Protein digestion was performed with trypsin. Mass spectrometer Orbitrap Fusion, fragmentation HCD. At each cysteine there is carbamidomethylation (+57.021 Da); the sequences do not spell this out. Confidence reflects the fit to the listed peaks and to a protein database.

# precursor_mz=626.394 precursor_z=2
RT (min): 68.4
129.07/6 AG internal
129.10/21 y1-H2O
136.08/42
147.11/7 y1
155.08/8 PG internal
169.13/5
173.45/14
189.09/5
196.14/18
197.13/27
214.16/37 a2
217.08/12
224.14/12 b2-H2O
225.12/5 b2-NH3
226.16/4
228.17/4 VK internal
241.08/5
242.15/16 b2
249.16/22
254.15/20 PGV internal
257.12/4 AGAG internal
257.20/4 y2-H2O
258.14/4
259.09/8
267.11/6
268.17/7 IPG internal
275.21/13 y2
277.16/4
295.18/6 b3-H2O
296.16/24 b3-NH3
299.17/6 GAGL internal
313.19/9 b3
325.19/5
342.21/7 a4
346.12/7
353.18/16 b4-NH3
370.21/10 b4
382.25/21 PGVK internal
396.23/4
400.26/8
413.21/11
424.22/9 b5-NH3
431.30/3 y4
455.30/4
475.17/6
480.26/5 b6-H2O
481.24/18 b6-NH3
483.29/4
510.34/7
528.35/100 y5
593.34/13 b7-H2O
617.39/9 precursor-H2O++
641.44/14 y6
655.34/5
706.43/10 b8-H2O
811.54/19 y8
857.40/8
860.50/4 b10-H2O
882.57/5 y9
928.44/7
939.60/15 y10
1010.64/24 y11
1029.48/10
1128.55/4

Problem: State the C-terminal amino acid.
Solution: It is lysine (K).

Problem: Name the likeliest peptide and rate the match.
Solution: QLAGAGLIPGVKK
Match confidence: very strong